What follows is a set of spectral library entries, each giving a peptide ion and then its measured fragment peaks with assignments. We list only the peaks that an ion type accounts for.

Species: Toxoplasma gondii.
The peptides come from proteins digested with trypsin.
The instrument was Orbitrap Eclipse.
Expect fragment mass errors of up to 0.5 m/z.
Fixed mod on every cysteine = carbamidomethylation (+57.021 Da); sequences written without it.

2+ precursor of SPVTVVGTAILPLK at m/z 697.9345
129.09: 230 y1-H2O,
147.23: 207 y1,
157.13: 331 a2,
185.10: 390 b2,
266.13: 159 b3-H2O,
284.18: 359 b3,
357.29: 999 y3,
358.25: 199 y3 isotope,
367.28: 392 b4-H2O,
385.26: 390 b4,
456.30: 186 a5 or y9^2+,
466.37: 552 b5-H2O,
467.28: 232 b5-H2O isotope,
470.38: 304 y4,
484.26: 350 b5,
555.41: 160 a6,
583.52: 175 y5,
654.53: 291 y6,
689.03: 137 prec-H2O^2+,
755.57: 170 y7,
794.55: 164 y8-H2O or b9-H2O,
812.64: 936 y8,
813.70: 348 y8 isotope,
907.64: 527 b10-H2O,
908.55: 152 b10-H2O isotope,
911.65: 942 y9,
912.67: 441 y9 isotope,
1010.80: 373 y10,
1011.76: 239 y10 isotope,
1111.79: 655 y11,
1112.84: 434 y11 isotope
Estimated probability: 0.99

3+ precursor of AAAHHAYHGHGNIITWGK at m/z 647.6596
110.11: 580 H immonium,
129.15: 701 y1-H2O,
147.20: 428 y1,
159.12: 284 W immonium,
204.13: 590 y2,
351.18: 282 b4,
390.26: 322 y3,
430.31: 212 b8^2+,
491.34: 406 y4,
513.51: 312 y9^2+,
541.99: 328 y10^2+,
612.59: 999 b12^2+,
641.95: 351 prec-H2O^3+,
669.63: 484 b13^2+,
726.12: 275 b14^2+,
796.04: 550 y14^2+,
888.60: 299 y8
Estimated probability: 0.99

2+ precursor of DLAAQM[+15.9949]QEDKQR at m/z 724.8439
175.18: 226 y1,
201.05: 199 a2,
229.17: 365 b2,
300.24: 320 b3,
303.41: 108 y2,
371.26: 154 b4,
431.32: 178 y3,
546.33: 140 y4,
667.59: 125 y11^2+,
675.46: 191 y5,
715.98: 999 prec-H2O^2+,
803.45: 115 y6,
950.66: 136 y7
Estimated probability: 0.99

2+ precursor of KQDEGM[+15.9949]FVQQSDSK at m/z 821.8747
101.09: 168 a1,
129.08: 913 y1-H2O,
147.09: 213 y1,
216.19: 165 y2-H2O,
234.20: 999 y2,
239.23: 268 b2-H2O,
240.17: 323 b2-NH3,
257.23: 220 b2,
349.25: 214 y3,
372.22: 286 b3,
436.27: 553 y4,
501.31: 155 b4,
546.34: 157 y5-H2O,
547.39: 192 y5-NH3,
564.35: 380 y5,
674.41: 185 y6-H2O,
675.44: 323 y6-NH3,
676.41: 123 y6-NH3 isotope,
692.43: 611 y6,
693.42: 183 y6 isotope,
705.43: 143 b6,
813.28: 534 prec-H2O^2+,
852.52: 144 b7,
938.56: 300 y8,
939.55: 150 y8 isotope,
951.56: 282 b8,
952.57: 187 b8 isotope,
1079.59: 276 b9,
1080.60: 164 b9 isotope,
1142.64: 196 y10,
1207.72: 193 b10,
1271.73: 132 y11,
1386.69: 215 y12,
1387.74: 228 y12 isotope,
1409.75: 193 b12,
1410.75: 164 b12 isotope
Estimated probability: 0.99

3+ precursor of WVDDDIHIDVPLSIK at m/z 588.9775
110.06: 457 H immonium,
129.12: 788 y1-H2O,
159.07: 952 W immonium,
201.19: 402 b3^2+,
242.20: 530 y2-H2O,
258.18: 732 a2,
417.33: 349 y11^3+,
441.31: 718 b7^2+,
511.55: 807 y9^2+,
516.34: 498 b4,
568.01: 999 y10^2+,
583.00: 392 prec-H2O^3+,
656.47: 395 y6,
740.65: 831 y13^2+,
771.55: 476 y7,
790.25: 603 y14^2+,
884.65: 675 y8
Estimated probability: 0.99